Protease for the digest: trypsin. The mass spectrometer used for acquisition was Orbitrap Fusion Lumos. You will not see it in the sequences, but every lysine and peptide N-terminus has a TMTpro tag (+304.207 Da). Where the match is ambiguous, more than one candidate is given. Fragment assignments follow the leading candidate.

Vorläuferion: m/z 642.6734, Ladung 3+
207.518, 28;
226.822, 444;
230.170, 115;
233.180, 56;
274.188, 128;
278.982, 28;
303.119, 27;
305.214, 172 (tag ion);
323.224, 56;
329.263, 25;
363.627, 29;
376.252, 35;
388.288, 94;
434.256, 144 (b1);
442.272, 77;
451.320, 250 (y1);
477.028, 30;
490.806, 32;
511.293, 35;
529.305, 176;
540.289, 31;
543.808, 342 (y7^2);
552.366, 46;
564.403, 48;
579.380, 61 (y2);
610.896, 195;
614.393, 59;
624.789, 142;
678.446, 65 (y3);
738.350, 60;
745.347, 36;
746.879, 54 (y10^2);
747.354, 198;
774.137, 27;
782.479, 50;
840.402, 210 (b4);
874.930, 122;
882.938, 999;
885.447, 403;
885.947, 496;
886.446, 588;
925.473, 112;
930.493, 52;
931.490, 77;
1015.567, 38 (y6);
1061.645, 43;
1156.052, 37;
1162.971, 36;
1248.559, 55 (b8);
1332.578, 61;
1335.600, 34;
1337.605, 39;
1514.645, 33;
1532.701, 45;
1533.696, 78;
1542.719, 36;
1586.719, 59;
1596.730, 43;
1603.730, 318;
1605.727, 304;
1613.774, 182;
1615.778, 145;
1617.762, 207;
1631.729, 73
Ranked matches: {"EQYDASVEVQK, carrying a sodium ion in place of a proton (+21.982 Da) at an undetermined site": "40%"}
Measured neutral mass: 1924.998 Da